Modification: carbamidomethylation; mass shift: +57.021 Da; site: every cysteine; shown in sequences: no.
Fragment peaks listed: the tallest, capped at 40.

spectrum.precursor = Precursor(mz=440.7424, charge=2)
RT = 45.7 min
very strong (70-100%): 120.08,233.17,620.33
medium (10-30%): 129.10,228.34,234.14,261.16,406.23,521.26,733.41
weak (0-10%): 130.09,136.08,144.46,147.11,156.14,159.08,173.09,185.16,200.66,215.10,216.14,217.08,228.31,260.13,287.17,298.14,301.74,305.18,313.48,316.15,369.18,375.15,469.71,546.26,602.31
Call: FIVDTASK
Assignment confidence: 99%
Precursor mass error: +0.1 ppm; From protein: Transferrin binding protein-like solute binding protein (NCTC10529_01231, A0AAX2J3T2); Species: Kingella kingae; Order not fixed by the main ion series: none
Matched peaks: imm F (120.08), y1-18 (129.10), y1-17 (130.09), y1 (147.11), internal-AS (159.08), internal-TA (173.09), internal-VD (215.10), y2-18 (216.14), internal-DT (217.08), a2 (233.17), y2 (234.14), internal-TAS (260.13), b2 (261.16), y3-18 (287.17), internal-VDT-18 (298.14), y3 (305.18), internal-VDT (316.15), internal-DTAS (375.15), y4 (406.23), y5 (521.26), y6-18 (602.31), y6 (620.33), y7 (733.41)

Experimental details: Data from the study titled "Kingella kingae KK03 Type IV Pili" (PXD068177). Origin (species): Kingella kingae PYKK081. The sample: strain: KK03; genotype: wild type; material: purified type IV pili; medium: chocolate agar. Protein cleavage by trypsin. The experiment used Orbitrap Exploris 480 as its mass spectrometer.